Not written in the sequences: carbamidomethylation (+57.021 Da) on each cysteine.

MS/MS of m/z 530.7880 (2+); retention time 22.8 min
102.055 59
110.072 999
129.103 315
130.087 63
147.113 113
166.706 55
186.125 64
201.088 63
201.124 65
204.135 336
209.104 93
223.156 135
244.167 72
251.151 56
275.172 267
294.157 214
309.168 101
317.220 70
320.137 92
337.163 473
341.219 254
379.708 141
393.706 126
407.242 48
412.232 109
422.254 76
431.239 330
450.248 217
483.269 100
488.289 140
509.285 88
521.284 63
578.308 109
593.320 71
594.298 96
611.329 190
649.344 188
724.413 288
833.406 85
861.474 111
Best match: [Carbamyl]-GVHIQAHAGK
Est. probability: 99%
Molecular formula: C45H73N17O13 | Theoretical neutral mass: 1059.5574 Da | Explained intensity: 76% | Protein: Gamma-sarcoglycan (SGCG, Q13326) | Protein's organism: Homo sapiens | Measured neutral mass: 1059.561 Da | Stretches of unproven order: G1-V2
Explained peaks: 110.072: immonium H, 129.103: y1-H2O, 130.087: y1-NH3, 147.113: y1, 186.125: y2-H2O, 204.135: y2, 209.104: internal AH, 223.156: internal HI-CO, 251.151: internal HI, 275.172: y3, 309.168: a3, 337.163: b3, 393.706: b7++, 412.232: y4, 422.254: a4, 431.239: y8++, 450.248: b4, 483.269: y5, 578.308: b5, 594.298: y6-NH3, 611.329: y6, 649.344: b6, 724.413: y7, 861.474: y8

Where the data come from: This one is from Homo sapiens. Conditions of this sample: clinical group: histologically normal; time: adult; material: heart; extract: basic reversed-phase peptide fractionation; method: basic reversed-phase fractionation, LTQ Orbitrap Velos; fraction: 23. Proteins were proteolysed with trypsin. Fragmentation type: HCD.